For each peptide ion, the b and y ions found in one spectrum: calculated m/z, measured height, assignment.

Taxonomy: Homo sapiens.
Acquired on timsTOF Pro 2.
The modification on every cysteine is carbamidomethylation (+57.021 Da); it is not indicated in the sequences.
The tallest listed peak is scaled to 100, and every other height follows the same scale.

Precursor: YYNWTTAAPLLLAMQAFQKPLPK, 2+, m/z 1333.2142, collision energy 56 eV
441.177	84	b3
454.302	77	y4
829.352	48	b6
857.524	16	y7
900.389	84	b7
1056.620	100	y9
1187.661	42	y10
1258.698	47	y11
1371.782	18	y12
1407.731	16	b12

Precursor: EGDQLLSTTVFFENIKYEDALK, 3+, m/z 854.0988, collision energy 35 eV
260.197	49	y2
302.098	42	b3
430.157	21	b4
543.241	13	b5
547.298	88	y9(2+)
575.304	51	y5
656.325	39	b6
685.354	45	y11(2+)
738.367	19	y6
758.888	31	y12(2+)
808.422	32	y13(2+)
858.946	70	y14(2+)
909.470	45	y15(2+)
952.986	100	y16(2+)
1009.528	60	y17(2+)
1066.070	25	y18(2+)
1093.589	23	y9
1222.631	10	y10

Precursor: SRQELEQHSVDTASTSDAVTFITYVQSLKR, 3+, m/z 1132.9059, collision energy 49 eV
497.788	73	y8(2+)
743.368	44	b6
936.422	40	b17(2+)
958.510	93	y17(2+)
994.568	36	y8
1254.720	100	y10
1309.613	95	b11

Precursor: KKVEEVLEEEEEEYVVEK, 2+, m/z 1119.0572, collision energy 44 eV
474.292	43	y4
713.419	59	b6
766.398	51	y6
1084.589	100	b9
1153.526	86	y9
1213.631	20	b10
1282.568	22	y10
1411.611	47	y11

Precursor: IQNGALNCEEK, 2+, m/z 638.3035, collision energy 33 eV
242.150	51	b2
276.155	35	y2
565.229	87	y4
679.272	12	y5
711.378	100	b7
792.356	51	y6
863.393	46	y7
1034.457	74	y9

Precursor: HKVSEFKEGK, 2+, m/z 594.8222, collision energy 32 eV
266.161	78	b2
333.177	38	y3
365.230	59	b3
452.262	77	b4
461.272	99	y4
581.304	14	b5
608.340	87	y5
728.373	58	b6
737.383	32	y6
824.415	61	y7
856.468	39	b7
923.483	100	y8
985.510	41	b8
1051.578	99	y9

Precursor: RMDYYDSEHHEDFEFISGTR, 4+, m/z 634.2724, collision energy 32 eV
333.188	45	y3
403.176	64	b3
420.220	47	y4
533.304	41	y5
566.239	57	b4
667.765	98	b10(2+)
680.373	57	y6
732.286	68	b11(2+)
789.799	77	b12(2+)
844.329	13	b6
863.334	100	b13(2+)
1001.389	36	b15(2+)
1060.404	31	b8
1197.463	28	b9